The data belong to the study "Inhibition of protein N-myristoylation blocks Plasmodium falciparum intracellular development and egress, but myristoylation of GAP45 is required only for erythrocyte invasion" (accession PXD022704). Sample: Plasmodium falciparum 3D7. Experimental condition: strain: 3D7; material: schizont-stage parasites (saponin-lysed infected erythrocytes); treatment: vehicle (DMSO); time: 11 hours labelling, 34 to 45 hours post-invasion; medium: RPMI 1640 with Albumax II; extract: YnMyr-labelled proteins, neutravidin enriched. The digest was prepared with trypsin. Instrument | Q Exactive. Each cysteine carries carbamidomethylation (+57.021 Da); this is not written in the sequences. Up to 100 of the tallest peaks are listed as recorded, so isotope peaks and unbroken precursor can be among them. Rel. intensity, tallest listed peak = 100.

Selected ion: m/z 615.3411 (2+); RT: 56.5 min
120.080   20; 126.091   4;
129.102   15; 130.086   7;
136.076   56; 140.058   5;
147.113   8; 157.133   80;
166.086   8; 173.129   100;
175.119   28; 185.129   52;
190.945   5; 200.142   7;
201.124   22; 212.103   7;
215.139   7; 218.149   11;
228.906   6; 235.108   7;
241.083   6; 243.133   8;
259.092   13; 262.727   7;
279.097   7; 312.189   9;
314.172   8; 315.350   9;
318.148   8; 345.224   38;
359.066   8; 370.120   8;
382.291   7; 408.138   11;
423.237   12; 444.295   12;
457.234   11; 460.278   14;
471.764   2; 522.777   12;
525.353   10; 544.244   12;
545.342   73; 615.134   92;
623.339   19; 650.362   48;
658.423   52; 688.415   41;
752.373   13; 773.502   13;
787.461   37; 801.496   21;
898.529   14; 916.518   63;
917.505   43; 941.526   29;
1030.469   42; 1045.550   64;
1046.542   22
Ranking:
#1 ALEEEITVGLR (prob. 99%)
Elemental formula: C53H92N14O19
Cleavages seen: 8 of 10
Source protein: V-type proton ATPase catalytic subunit A (vapA, Q76NM6)
Protein positions: 596-606
Taxon: Plasmodium falciparum
Measured neutral mass: 1228.668 Da
Fragment assignments: 157.133 a2 | 173.129 int(TV-CO) | 175.119 y1 | 185.129 b2 | 201.124 int(TV) | 215.139 int(IT) | 241.083 int(EE-H2O) | 243.133 int(LE) | 259.092 int(EE) | 314.172 b3 | 345.224 y3 | 444.295 y4 | 545.342 y5 | 658.423 y6 | 787.461 y7 | 916.518 y8 | 1045.550 y9